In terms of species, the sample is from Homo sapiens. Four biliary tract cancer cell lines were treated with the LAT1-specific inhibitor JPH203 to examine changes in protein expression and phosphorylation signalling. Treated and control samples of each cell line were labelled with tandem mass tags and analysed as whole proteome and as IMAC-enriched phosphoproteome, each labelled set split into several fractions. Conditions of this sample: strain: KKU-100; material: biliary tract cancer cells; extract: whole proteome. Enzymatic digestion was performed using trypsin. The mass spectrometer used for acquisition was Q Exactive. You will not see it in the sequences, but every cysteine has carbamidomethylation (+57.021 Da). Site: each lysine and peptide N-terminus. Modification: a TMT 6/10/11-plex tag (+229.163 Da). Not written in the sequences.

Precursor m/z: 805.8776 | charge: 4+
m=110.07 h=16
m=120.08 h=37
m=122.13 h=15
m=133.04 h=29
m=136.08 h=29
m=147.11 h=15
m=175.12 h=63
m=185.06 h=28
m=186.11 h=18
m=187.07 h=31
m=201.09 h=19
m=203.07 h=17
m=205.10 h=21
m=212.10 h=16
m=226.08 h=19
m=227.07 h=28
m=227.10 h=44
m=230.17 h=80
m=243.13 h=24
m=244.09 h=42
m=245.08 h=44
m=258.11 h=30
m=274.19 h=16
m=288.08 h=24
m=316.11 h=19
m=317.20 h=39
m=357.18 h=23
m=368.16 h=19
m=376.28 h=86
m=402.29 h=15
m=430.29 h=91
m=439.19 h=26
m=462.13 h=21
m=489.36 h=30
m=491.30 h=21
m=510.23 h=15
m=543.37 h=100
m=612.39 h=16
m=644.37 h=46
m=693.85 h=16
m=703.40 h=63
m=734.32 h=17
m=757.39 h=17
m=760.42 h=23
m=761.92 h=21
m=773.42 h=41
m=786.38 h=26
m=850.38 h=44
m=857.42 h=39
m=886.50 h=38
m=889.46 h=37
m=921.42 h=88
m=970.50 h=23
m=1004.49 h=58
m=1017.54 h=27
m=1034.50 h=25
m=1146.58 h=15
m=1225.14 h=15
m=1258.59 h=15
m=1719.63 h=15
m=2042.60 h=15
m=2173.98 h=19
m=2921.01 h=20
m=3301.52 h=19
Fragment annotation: y1 (175.12); y2 (274.19); y5 (644.37); y6 (773.42); y7 (886.50); y8 (1017.54); y9 (1146.58); b1 (317.20); b2 (430.29); b3 (543.37); b4 (703.40); b5 (760.42); b6 (889.46); b7 (1004.49); a2 (402.29); int AAD (258.11); int DEA (316.11); int CGED (462.13); imm. C(cam) (133.04); whole tag (230.17)
Sequences that fit: {"SLLCGEDEAADENPESQEMLEEQLVR": "almost certain"}
Elemental formula: C129[13C]4H215N34[15N]O53S2
Backbone bonds with an ion: 14 of 25
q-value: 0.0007
Source protein: Exportin-5 (XPO5, Q9HAV4)
Protein positions: 938-963
Taxon: Homo sapiens
Observed mass: 3219.481 Da
Order not shown by the fragments: E8-Q17, E22-L24